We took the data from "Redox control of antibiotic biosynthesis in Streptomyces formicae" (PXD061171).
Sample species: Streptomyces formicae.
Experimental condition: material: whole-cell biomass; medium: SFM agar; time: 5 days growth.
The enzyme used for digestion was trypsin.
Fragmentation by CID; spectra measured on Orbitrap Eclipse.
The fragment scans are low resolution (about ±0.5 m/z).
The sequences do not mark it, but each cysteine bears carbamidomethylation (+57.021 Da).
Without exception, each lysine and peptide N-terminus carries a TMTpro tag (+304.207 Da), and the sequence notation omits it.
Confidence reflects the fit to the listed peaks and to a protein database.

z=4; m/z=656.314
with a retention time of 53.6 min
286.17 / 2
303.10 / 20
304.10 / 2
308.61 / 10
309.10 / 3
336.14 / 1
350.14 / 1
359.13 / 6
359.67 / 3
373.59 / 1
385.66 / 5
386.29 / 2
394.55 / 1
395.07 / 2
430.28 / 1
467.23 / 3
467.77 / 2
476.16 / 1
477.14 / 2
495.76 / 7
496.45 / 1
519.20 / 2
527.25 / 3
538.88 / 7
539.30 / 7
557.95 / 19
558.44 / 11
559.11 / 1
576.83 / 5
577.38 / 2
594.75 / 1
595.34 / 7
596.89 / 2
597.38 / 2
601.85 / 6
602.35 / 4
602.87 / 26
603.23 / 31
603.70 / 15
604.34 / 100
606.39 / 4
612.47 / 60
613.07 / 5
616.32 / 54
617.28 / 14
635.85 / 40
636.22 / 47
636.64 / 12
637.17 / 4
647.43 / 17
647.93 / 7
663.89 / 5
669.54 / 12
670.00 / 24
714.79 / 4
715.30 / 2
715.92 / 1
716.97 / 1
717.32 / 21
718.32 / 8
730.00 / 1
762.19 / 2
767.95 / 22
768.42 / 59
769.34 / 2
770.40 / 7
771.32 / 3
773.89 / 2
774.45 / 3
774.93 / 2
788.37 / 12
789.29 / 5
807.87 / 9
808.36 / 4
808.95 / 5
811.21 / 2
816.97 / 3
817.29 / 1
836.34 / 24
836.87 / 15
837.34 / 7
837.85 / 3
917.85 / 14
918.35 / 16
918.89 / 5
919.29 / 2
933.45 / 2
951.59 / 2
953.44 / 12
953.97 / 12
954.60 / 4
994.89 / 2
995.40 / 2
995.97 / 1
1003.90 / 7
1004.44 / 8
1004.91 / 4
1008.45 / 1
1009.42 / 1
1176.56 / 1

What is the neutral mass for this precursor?
With 1.00728 as the proton mass, (m/z − 1.00728) × 4 = 2621.227 Da.

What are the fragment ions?
286.17 y(2)-17; 303.10 y(2); 308.61 y(5)^2; 527.25 b(7)^2; 557.95 b(13)^3; 576.83 b(8)^2; 612.47 b(14)^3; 616.32 y(5); 617.28 y(5) M+1; 636.22 b(15)^3; 670.00 b(16)^3; 714.79 b(10)^2; 717.32 y(6); 718.32 y(6) M+1; 770.40 y(7)-18; 788.37 y(7); 789.29 y(7) M+1; 807.87 b(12)^2; 836.34 b(13)^2; 918.35 b(14)^2; 953.44 b(15)^2; 1003.90 b(16)^2

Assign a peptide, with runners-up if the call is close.
CGSHLGHVFEGEGYATPTDQR
Confidence: confident, 99%

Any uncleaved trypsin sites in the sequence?
There are none.